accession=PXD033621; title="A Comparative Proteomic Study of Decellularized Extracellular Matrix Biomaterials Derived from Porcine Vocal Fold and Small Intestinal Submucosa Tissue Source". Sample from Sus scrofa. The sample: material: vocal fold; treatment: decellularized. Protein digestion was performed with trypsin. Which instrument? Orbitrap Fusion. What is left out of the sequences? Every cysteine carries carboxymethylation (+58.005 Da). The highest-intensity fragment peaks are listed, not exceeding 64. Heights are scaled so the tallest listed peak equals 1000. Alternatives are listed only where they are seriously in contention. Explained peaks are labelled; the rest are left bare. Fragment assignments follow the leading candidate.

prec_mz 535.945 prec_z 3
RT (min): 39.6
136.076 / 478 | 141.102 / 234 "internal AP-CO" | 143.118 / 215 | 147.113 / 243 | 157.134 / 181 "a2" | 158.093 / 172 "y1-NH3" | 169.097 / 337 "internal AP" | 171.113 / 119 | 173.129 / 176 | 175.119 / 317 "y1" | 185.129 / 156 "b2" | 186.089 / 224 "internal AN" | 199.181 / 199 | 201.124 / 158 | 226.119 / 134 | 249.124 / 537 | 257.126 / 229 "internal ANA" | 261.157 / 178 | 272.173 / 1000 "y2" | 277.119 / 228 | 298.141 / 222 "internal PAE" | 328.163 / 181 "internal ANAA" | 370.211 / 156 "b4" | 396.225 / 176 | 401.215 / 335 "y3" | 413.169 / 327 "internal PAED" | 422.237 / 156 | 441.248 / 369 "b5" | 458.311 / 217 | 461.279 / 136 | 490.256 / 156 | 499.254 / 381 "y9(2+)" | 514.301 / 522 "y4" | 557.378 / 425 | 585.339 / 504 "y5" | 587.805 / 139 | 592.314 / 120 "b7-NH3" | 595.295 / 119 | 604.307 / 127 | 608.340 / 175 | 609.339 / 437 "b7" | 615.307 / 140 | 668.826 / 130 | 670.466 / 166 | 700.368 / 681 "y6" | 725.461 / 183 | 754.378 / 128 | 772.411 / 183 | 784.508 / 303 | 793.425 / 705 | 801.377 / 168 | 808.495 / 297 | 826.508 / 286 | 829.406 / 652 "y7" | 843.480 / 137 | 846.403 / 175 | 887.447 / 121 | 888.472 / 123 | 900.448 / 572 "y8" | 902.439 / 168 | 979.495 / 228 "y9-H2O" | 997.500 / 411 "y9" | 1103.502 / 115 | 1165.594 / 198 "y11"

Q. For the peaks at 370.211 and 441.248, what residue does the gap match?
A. Gap: 71.037 | Match: alanine (A) | Residue mass: 71.037

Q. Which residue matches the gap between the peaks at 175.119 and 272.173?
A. A difference of 97.054 is observed; it matches proline (P), residue mass 97.053.

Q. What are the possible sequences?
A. LANAAPAPAEDAIEPR, 0.99

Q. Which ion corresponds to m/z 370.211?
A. m/z 370.211 is assigned as b4, that is, the first 4 residues (LANA), charge 1+.

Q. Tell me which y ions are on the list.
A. y1, y2, y3, y4, y5, y6, y7, y8, y9 and y11.

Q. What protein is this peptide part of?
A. Polymeric immunoglobulin receptor (Q9N2H7), residues 569 to 584 (shared; other genes: 2).

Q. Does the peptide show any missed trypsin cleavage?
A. No missed sites.